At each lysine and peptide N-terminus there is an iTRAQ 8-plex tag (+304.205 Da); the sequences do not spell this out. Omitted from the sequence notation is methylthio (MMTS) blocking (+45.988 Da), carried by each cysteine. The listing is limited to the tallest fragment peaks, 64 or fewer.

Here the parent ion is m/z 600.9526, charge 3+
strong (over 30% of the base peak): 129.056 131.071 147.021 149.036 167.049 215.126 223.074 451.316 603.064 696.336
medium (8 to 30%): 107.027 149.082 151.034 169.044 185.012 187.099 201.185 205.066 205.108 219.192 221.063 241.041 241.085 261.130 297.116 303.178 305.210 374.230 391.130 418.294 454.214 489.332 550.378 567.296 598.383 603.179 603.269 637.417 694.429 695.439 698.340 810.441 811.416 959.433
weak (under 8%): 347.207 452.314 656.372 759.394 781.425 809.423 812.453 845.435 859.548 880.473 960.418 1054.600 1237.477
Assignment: CIELCCGSVK
How sure: 0.99
Theoretical neutral mass: 1799.8396 Da
Share of listed intensity explained: 17%
Backbone bonds with an ion: 8 of 9
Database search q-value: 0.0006
From protein: Sodium/potassium-transporting ATPase subunit alpha-1 (ATP1A1, P05023)
Protein positions: 459-468
Measured neutral mass: 1799.836 Da
Order not shown by the fragments: none
What each peak is: 451.316 = y1, 550.378 = y2, 637.417 = y3, 694.429 = y4, 454.214 = b1, 567.296 = b2, 696.336 = b3, 809.423 = b4, 781.425 = a4, 305.210 = tag ion

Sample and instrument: Organism(s): Homo sapiens. Sample details: strain: Calu-3; material: cells. The digestion used trypsin. The instrument used was TripleTOF 5600.